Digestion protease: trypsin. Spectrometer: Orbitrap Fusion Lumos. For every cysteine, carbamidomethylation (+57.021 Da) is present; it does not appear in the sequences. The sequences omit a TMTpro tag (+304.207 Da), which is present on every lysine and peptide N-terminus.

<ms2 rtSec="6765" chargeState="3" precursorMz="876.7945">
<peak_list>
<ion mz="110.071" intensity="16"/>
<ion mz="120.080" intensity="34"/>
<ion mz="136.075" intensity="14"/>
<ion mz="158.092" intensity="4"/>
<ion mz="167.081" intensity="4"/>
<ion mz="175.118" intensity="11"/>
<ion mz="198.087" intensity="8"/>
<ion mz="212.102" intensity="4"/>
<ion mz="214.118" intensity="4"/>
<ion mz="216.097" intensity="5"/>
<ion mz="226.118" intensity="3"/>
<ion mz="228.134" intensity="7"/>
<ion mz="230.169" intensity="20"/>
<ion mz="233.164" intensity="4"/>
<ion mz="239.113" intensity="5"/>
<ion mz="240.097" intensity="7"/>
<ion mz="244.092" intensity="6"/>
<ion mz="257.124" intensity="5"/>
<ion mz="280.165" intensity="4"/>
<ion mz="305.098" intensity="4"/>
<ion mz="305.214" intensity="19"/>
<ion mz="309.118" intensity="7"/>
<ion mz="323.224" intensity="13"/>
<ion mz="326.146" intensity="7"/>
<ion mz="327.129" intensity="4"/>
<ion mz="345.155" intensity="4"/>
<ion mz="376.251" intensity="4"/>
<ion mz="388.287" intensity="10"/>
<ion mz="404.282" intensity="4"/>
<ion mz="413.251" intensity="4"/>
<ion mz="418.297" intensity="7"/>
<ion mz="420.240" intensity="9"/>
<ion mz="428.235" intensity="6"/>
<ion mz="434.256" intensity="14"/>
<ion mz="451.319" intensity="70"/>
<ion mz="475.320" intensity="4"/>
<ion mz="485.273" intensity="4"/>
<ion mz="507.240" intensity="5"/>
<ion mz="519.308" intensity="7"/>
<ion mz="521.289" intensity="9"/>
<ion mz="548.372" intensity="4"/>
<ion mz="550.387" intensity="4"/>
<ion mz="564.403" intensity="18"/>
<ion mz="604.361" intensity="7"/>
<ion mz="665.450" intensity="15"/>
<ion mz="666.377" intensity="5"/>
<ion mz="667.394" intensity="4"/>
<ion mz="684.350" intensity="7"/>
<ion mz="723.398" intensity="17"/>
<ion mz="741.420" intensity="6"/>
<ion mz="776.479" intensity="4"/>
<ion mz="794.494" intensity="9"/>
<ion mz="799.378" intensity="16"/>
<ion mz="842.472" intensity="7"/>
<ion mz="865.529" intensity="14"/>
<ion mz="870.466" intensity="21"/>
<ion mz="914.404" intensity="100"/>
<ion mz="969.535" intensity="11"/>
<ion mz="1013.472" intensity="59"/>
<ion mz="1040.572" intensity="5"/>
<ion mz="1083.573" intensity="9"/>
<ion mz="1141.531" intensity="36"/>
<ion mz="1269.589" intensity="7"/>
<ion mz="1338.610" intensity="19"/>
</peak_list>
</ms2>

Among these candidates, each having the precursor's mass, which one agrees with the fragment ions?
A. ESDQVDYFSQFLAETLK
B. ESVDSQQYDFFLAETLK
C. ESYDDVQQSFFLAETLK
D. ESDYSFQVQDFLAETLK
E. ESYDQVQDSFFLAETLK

It's C: ESYDDVQQSFFLAETLK. Count of matched b and y ions: 8 for A, 7 for B, 13 for C, 8 for D and 10 for E.

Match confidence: secure
Peak annotations:
immonium F: 120.080
immonium Y: 136.075
int(QS-18): 198.087
int(QS): 216.097
int(VQ): 228.134
int(QQ): 257.124
tag ion: 305.214
b1: 434.256
y1: 451.319
b2: 521.289
y2: 564.403
y3: 665.450
b3: 684.350
y4-18: 776.479
y4: 794.494
b4: 799.378
y5: 865.529
b5: 914.404
b6: 1013.472
b7: 1141.531
b8: 1269.589
b9-18: 1338.610